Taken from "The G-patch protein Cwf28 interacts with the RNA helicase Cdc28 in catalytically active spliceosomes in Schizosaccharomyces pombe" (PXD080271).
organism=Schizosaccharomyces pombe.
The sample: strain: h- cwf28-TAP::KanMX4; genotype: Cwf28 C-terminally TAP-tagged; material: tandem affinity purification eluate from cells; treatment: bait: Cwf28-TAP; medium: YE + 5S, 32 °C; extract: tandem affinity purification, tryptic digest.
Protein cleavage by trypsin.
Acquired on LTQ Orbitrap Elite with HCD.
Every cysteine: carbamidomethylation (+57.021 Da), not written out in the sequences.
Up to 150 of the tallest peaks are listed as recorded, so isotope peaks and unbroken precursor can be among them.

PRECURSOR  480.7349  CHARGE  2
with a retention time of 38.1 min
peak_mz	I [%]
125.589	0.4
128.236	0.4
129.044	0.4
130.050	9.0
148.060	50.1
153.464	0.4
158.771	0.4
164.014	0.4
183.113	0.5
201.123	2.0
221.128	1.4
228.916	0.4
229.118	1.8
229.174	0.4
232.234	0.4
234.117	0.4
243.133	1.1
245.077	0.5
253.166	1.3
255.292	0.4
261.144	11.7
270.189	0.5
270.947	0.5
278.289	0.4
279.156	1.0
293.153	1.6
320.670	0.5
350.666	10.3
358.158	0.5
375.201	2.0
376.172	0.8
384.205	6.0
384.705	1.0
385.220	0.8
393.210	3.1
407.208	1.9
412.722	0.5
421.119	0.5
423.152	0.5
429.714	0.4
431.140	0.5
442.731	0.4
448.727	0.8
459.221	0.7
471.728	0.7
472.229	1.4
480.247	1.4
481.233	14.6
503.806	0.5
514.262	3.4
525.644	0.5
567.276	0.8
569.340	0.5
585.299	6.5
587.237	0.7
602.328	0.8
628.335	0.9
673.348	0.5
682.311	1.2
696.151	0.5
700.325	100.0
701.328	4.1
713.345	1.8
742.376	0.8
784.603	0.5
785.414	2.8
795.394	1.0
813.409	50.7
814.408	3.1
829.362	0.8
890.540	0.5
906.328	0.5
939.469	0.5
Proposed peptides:
#1 LRDEADLE (confidence 98%)
Chemical formula: C39H65N11O17
Calculated mass: 959.4560 Da
Precursor mass error: -0.8 ppm
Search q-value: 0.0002
Protein match: Probable U2 small nuclear ribonucleoprotein B'' (msl1, Q7LL14)
Location: 104-111
Species: Schizosaccharomyces pombe
Observed mass: 959.455 Da
Residues the ladder does not order: L1-R2
Peak annotations:
148.060  y1
261.144  y2
376.172  y3
270.189  b2
385.220  b3
514.262  b4
585.299  b5
293.153  b5++
700.325  b6
350.666  b6++
813.409  b7
407.208  b7++
130.050  y1-H2O
243.133  y2-H2O
358.158  y3-H2O
829.362  y7-H2O
253.166  b2-NH3
682.311  b6-H2O
795.394  b7-H2O
785.414  a7
471.728  precursor-H2O++
201.123  DL-CO internal
229.118  DL internal
245.077  DE internal
431.140  DEAD internal
701.328  b6 iso1
814.408  b7 iso1